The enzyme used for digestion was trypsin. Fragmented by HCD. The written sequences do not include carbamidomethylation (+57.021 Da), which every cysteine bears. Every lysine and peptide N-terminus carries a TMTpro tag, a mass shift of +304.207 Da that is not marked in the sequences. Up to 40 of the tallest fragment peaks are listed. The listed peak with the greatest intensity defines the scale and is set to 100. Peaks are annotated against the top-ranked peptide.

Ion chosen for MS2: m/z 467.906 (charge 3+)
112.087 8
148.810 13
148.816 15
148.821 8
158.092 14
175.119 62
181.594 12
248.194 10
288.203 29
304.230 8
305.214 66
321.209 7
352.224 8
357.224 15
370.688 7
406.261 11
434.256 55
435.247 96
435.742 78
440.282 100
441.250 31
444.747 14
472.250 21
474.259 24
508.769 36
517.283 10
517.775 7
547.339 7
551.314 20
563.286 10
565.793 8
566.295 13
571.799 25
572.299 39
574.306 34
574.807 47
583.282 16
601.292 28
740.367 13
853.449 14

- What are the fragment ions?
    175.119 y1
  288.203 y2
  434.256 b1
  547.339 b2
  352.224 b3++
  474.259 b5++
  158.092 y1-NH3
  357.224 y3-H3PO4
  472.250 y4-H3PO4
  601.292 y5-H3PO4
  435.742 y7-H3PO4++
  508.769 b6-H3PO4++
  406.261 a1
  435.247 precursor-H3PO4+++
  112.087 imm R-NH3
  305.214 whole tag

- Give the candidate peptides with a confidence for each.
  #1 ELREDS[+79.9663]IR 0.99

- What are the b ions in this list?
  b1, b2, b3 and b5.